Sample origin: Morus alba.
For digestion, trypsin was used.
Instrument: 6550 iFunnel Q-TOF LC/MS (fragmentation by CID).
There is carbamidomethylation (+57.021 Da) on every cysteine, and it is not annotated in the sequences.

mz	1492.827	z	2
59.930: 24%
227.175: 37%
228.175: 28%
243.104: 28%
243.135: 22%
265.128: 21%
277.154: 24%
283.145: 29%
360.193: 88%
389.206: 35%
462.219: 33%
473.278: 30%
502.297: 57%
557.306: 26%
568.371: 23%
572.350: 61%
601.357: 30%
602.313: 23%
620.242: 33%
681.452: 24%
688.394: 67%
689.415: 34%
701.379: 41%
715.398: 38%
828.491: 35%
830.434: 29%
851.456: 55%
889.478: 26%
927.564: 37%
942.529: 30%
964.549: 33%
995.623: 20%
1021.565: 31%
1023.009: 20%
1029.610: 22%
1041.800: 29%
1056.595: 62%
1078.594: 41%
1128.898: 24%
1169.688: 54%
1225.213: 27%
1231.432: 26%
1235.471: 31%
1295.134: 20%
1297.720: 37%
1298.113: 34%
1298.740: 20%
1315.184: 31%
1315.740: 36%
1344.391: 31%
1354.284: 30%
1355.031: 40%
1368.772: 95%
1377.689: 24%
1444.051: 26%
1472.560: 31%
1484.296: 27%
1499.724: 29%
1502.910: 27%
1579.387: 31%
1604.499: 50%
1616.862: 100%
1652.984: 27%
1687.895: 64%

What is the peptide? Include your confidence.
LLEPVYLVEIQAPEQALGGIYSVLNQK 99%

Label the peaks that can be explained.
y15 1616.862, b12 1368.772, internal PVY 360.193, y6 688.394, y16 1687.895, b9 1056.595, y4 502.297, y7 851.456, b10 1169.688, y10 1078.594, b6 715.398, b11 1297.720, b8 927.564, b2 227.175, b7 828.491, y8 964.549, y9 1021.565, internal PVYL 473.278, y5 601.357, prec-NH3^2 1484.296

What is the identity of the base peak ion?
The peak at m/z 1616.862 comes from y15, that is, the last 15 residues (PEQALGGIYSVLNQK), charge 1+.

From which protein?
ubiquitinyl hydrolase 1 (L484_020225, W9RMK9, Morus notabilis), residues 1878 to 1904; it is shared, with other genes numbering 1.

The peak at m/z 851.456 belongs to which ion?
The signal at m/z 851.456 corresponds to y7, namely the last 7 residues (YSVLNQK), charge 1+.